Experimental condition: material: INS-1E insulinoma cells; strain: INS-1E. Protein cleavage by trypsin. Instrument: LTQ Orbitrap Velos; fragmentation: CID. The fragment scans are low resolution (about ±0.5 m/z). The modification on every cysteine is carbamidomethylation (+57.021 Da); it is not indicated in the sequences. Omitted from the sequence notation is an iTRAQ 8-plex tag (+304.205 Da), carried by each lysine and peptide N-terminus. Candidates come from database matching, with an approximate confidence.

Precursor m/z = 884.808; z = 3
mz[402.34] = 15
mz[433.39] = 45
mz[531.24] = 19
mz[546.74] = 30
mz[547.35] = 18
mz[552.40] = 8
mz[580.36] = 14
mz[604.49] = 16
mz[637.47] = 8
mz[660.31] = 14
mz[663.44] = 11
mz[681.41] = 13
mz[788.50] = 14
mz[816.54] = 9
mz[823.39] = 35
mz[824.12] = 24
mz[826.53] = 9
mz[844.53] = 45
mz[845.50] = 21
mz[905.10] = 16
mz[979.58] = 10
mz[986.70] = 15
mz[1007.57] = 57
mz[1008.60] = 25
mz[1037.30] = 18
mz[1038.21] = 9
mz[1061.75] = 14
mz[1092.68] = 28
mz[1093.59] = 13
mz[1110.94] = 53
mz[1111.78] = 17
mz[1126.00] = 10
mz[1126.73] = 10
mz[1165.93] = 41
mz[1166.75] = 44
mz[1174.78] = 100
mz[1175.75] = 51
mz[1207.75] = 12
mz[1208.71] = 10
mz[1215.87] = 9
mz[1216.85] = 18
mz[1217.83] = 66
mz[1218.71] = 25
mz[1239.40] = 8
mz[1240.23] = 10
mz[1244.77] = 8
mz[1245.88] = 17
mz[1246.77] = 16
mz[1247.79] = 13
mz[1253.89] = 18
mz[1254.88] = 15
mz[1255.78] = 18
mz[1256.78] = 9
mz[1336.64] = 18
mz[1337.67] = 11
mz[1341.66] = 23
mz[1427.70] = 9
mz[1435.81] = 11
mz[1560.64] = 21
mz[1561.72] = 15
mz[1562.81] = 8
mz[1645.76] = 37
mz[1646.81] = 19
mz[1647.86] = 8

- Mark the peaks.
  y3 = 402.34, b1 = 433.39, y4 = 531.24, a2 = 552.40, b2 = 580.36, y7++ = 604.49, y5 = 660.31, b3-H2O = 663.44, b3 = 681.41, a4 = 816.54, y11++ = 823.39, b4-H2O = 826.53, b4 = 844.53, b4 iso1 = 845.50, y12++ = 905.10, a5 = 979.58, y13++ = 986.70, b5 = 1007.57, b5 iso1 = 1008.60, y14++ = 1037.30, b12++ = 1061.75, y6 = 1092.68, y6 iso1 = 1093.59, y15++ = 1110.94, b13++ = 1126.00, b14-H2O++ = 1166.75, y7 = 1207.75, y7 iso1 = 1208.71, b7 = 1217.83, b7 iso1 = 1218.71, y8 = 1336.64, y8 iso1 = 1337.67, y9 = 1435.81, b10 = 1560.64, b10 iso1 = 1561.72, y11 = 1645.76, y11 iso1 = 1646.81

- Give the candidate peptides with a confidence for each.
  {"QFTYYPLVEDKEEVQR": "99%"}

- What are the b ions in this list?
  b1, b2, b3, b4, b5, b7, b10, b12 and b13.

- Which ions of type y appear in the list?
  y3, y4, y5, y6, y7, y8, y9, y11, y12, y13, y14 and y15.

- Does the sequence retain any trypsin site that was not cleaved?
  missed=1; after K11.

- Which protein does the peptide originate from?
  Nuclear factor NF-kappa-B p100 subunit (Nfkb2, A0A8I6G6F3, Rattus norvegicus), residues 326 to 341.